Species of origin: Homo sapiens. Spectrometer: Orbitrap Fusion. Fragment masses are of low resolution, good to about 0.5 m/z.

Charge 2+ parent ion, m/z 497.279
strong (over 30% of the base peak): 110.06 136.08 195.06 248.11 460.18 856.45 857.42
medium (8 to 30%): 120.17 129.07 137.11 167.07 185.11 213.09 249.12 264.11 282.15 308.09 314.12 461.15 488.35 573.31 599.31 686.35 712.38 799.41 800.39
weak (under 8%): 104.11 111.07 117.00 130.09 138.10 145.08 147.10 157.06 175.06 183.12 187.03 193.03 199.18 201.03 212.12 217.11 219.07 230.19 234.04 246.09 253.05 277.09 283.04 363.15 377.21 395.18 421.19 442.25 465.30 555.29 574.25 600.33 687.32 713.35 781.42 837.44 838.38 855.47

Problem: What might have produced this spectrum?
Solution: HGSLGFLPR[Label:13C(6)15N(4)]
Chance of being right: 0.99

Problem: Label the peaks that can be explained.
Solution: y8 = 856.45 | b2 = 195.06 | y8 iso1 = 857.42 | y7 = 799.41 | y2 or b3 = 282.15 | b3-H2O or y2-H2O = 264.11 | y5 or b6 = 599.31 | parent-H2O++ = 488.35 | immonium F = 120.17 | y1 = 185.11 | y6 or b7 = 712.38 | y7 iso1 = 800.39 | a2 or y1-H2O = 167.07 | y8-H2O = 838.38

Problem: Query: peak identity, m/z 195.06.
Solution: Ion b2 is the peak at m/z 195.06: the first 2 residues (HG), charge 1+.